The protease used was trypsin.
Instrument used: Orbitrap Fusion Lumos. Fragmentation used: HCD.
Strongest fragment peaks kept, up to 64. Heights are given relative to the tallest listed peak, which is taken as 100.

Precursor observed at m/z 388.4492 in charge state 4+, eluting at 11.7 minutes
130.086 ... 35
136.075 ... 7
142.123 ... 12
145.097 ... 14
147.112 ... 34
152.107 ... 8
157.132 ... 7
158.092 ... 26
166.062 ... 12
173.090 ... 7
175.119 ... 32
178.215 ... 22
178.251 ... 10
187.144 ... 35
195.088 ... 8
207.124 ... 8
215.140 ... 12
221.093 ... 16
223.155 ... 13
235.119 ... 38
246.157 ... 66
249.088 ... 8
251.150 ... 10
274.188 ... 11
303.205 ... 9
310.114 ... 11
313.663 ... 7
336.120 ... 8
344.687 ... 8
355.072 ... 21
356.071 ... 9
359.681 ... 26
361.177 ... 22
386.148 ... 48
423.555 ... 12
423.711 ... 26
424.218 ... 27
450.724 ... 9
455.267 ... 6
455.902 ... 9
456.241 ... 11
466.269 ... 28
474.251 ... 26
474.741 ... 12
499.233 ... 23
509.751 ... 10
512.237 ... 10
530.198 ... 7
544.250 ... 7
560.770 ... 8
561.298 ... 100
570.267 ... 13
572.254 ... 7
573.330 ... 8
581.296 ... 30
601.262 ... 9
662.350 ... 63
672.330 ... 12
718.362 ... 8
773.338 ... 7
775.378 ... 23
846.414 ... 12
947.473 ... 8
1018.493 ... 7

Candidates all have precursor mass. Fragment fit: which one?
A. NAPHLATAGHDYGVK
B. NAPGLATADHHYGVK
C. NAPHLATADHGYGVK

The answer is A, NAPHLATAGHDYGVK. Count of matched b and y ions: 15 for A, 6 for B and 12 for C.

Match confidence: secure
Peaks accounted for: 130.086 y1-17, 136.075 immonium Y, 147.112 y1, 152.107 y3^2, 158.092 a2, 303.205 y3, 310.114 int. GHD, 336.120 int. DYG, 359.681 y6^2, 423.555 y12^3, 423.711 y8^2, 455.902 y13^3, 456.241 y13^3 isotope, 466.269 y4, 509.751 y10^2, 581.296 y5, 718.362 y6, 775.378 y7, 846.414 y8, 947.473 y9, 1018.493 y10